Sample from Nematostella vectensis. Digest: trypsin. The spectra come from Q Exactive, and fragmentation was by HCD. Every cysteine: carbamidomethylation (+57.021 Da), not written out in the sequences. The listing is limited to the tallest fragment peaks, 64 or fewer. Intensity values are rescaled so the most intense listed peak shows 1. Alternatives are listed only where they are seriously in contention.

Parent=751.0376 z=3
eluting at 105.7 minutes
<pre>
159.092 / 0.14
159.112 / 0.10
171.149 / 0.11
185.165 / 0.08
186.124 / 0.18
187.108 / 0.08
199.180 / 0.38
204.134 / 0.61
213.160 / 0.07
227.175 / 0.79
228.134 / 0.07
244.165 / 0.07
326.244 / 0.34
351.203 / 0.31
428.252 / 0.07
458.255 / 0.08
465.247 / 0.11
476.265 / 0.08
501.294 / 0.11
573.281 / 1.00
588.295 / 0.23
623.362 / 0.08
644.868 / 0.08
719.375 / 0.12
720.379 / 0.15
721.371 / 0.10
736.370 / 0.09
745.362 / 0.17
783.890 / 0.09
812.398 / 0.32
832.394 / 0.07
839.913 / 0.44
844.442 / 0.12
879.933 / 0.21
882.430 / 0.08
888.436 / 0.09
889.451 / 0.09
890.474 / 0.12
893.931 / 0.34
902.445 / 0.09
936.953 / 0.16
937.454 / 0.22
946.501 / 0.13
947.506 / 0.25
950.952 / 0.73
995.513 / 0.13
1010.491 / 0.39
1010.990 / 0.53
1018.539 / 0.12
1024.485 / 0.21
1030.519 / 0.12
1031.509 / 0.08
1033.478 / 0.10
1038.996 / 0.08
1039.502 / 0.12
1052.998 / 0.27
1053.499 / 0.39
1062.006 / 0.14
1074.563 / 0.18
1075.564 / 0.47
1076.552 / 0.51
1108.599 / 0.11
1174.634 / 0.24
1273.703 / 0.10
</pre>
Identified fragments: 204.134 -> y2 +GK; 351.203 -> y3 +F; 465.247 -> y4 +N; 832.394 -> y7 +FGY; 839.913 -> y14++; 458.255 -> b4; 573.281 -> b5 +D; 888.436 -> b8 +PFA; 588.295 -> b10++ +MR; 783.890 -> b13++ +PFF; 812.398 -> b14++ +G; 893.931 -> b15++ +Y; 950.952 -> b16++ +N; 1024.485 -> b17++ +F; 1052.998 -> b18++ +G; 186.124 -> y2-H2O; 187.108 -> y2-NH3; 745.362 -> prec-NH3+++; 1053.499 -> b18++ isotope
ID: AVMRDPFAMRPFFGYNFGK
Estimated confidence: 0.99
Molecular formula: C106H151N27O24S2; Mass error: +1.9 ppm; Bond coverage: 11 of 18; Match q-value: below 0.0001; Observed mass: 2250.091 Da; Stretches of unproven order: A1-R4, P6-A8, M9-R10, P11-F12